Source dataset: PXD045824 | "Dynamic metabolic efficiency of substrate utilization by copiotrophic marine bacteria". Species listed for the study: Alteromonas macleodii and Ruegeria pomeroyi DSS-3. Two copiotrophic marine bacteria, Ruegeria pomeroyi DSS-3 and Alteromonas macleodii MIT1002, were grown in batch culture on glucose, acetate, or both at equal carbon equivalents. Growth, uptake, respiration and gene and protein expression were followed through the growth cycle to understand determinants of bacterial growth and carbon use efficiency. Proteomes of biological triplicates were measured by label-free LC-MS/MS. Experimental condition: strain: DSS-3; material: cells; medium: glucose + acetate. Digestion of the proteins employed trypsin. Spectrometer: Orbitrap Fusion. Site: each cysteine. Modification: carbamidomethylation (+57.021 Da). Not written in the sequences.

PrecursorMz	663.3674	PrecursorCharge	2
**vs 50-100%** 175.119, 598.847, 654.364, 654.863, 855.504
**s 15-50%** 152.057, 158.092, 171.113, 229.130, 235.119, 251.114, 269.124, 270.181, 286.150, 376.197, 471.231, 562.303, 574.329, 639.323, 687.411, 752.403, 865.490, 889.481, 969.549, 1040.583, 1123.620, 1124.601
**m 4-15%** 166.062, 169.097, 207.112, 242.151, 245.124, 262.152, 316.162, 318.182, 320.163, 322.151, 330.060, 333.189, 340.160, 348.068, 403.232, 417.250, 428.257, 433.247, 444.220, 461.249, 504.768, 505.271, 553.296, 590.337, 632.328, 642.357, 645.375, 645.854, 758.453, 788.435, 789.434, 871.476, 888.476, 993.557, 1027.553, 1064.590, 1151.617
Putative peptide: ERANPALLQASR - 99%
PTMs: none | Calculated monoisotopic mass: 1324.7211 Da | Precursor error: -0.7 ppm | Matched intensity: 67% | Protein: Signal recognition particle protein (ffh, Q5LNF9) | Protein positions: 388-399 | Organism: Ruegeria pomeroyi | Neutral mass: 1324.720 Da
Fragment ions:
m/z 175.119: y1
m/z 598.847: y11++
m/z 654.863: precursor-NH3++
m/z 654.364: precursor-H2O++
m/z 855.504: y8
m/z 269.124: b2-NH3
m/z 1040.583: y10
m/z 752.403: b7
m/z 158.092: y1-NH3
m/z 286.150: b2
m/z 865.490: b8
m/z 639.323: b6
m/z 574.329: y5
m/z 687.411: y6
m/z 1123.620: a11
m/z 471.231: b4
m/z 969.549: y9
m/z 428.257: y8++
m/z 1151.617: b11
m/z 590.337: y11-NH3++
m/z 993.557: b9
m/z 461.249: y4
m/z 316.162: y3-NH3
m/z 245.124: y2-NH3
m/z 758.453: y7
m/z 340.160: b3-NH3
m/z 262.152: y2
m/z 433.247: b8++
m/z 333.189: y3
m/z 320.163: b6++
m/z 242.151: int. LQ
m/z 444.220: y4-NH3
m/z 1064.590: b10
m/z 169.097: int. PA